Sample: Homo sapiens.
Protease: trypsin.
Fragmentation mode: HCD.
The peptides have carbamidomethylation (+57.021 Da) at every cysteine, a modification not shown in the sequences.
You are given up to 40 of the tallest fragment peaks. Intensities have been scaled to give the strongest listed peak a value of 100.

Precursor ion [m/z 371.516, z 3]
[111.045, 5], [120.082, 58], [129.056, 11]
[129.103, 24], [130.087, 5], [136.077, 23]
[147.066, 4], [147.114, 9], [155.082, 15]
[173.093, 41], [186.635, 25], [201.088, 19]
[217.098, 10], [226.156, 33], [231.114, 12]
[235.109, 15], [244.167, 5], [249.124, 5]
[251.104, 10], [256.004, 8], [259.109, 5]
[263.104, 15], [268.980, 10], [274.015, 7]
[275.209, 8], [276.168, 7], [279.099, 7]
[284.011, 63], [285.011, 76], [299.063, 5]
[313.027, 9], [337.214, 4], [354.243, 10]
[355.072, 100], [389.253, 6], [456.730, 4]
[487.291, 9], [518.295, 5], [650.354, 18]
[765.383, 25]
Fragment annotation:
imm F: 120.082
a2: 173.093
y6: 765.383
y3 2+: 186.635
y1-H2O: 129.103
imm Y: 136.077
b2: 201.088
y5: 650.354
y1: 147.114
y4: 487.291
y2: 275.209
y1-NH3: 130.087
y7 2+: 456.730
Interpretation: AQ(+0.98)FDYDPKK
ID confidence: firm, 99%
Mods: deamidation on Q2
Formula: C51H73N11O17
Theoretical neutral mass: 1111.5186 Da
Share of listed intensity explained: 37%
Protein: 55 kDa erythrocyte membrane protein (MPP1, Q00013)
Observed mass: 1111.526 Da
Stretches of unproven order: A1-Q2